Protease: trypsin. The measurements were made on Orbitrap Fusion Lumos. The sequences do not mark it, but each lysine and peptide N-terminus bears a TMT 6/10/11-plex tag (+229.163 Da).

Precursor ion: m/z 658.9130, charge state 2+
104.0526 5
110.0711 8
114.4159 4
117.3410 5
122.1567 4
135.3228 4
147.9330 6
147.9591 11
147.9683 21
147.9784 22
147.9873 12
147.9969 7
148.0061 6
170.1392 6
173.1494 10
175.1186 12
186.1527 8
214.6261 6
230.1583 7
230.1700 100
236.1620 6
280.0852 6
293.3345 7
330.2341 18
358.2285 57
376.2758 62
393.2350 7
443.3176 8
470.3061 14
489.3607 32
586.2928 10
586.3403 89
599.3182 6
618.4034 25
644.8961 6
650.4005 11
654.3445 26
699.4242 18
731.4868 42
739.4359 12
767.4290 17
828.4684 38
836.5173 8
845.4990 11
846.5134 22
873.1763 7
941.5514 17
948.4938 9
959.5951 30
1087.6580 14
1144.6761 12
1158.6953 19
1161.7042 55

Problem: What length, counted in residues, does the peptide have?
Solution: It contains 7 residues.

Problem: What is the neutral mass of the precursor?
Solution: The neutral mass is 1315.811 Da, from (m/z − 1.00728) × 2.

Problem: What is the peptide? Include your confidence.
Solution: QLDIELK (secure)

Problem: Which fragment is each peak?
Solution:
intact tag: 230.1700
a1: 330.2341
b1: 358.2285
y1: 376.2758
a2: 443.3176
y2: 489.3607
b3: 586.3403
y3: 618.4034
precursor-NH3(2+): 650.4005
b4: 699.4242
y4: 731.4868
b5: 828.4684
y5: 846.5134
b6: 941.5514
y6: 959.5951

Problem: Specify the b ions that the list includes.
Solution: b1, b3, b4, b5 and b6.

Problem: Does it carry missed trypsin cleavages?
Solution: Count: 0.